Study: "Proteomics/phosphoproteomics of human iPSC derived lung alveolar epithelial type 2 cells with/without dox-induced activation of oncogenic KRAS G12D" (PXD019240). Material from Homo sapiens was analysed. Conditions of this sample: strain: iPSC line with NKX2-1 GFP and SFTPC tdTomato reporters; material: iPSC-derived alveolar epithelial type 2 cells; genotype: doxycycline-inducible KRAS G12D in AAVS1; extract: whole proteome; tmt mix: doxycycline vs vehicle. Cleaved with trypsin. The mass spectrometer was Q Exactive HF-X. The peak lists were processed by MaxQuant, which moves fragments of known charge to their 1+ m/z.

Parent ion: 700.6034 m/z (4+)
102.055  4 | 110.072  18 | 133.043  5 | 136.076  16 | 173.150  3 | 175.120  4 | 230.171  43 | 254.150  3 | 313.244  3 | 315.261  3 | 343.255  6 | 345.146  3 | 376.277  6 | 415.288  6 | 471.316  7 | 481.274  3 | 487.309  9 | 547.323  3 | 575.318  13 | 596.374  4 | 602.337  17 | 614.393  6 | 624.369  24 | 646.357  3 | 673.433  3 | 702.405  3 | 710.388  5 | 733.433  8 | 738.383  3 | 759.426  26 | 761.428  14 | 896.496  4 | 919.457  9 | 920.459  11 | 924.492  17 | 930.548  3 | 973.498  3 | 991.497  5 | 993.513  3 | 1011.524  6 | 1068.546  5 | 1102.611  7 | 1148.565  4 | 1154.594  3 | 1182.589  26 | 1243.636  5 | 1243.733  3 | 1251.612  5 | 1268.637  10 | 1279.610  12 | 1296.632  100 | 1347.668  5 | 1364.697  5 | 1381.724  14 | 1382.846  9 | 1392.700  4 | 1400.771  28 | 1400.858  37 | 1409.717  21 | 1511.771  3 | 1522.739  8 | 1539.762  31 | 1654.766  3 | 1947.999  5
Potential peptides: {"[TMT6plex]-TGVHHYSGNNIELGTAC[Carbamidomethyl]GK[TMT6plex]YY": 0.99}
PTMs: a TMT 6/10/11-plex tag on the N-terminus, carbamidomethylation on C17 and a TMT 6/10/11-plex tag on K19; Formula: C118[13C]8H189N31[15N]2O37S; Calculated mass: 2798.3852 Da; Mass error: -0.2 ppm; Intensity explained: 65%; Bond coverage: 14 of 20; Protein: Large ribosomal subunit protein eL30 (RPL30, P62888); Location: 69-89; Protein's organism: Homo sapiens; Precursor neutral mass: 2798.384 Da; Residues the ladder does not order: T1-V3, E12-L13, G14-A16
Peak assignments:
y2	345.146
y3	702.405
y4	759.426
y5	919.457
y8	1148.565
b3	487.309
b4	624.369
b5	761.428
b6	924.492
b7	1011.524
b8	1068.546
b9	1182.589
b10	1296.632
b11	1409.717
y9-H2O	1243.636
b7-H2O	993.513
b10-NH3	1279.610
b11-NH3	1392.700
a4	596.374
a5	733.433
a6	896.496
a9	1154.594
a10	1268.637
a11	1381.724
int(GK[TMT6plex])	415.288
int(C[Carbamidomethyl]GK[TMT6plex])	575.318
int(AC[Carbamidomethyl]GK[TMT6plex])	646.357
int(C[Carbamidomethyl]GK[TMT6plex]Y)	738.383
imm E	102.055
imm H	110.072
imm C(cam)	133.043
imm Y	136.076
tag ion	230.171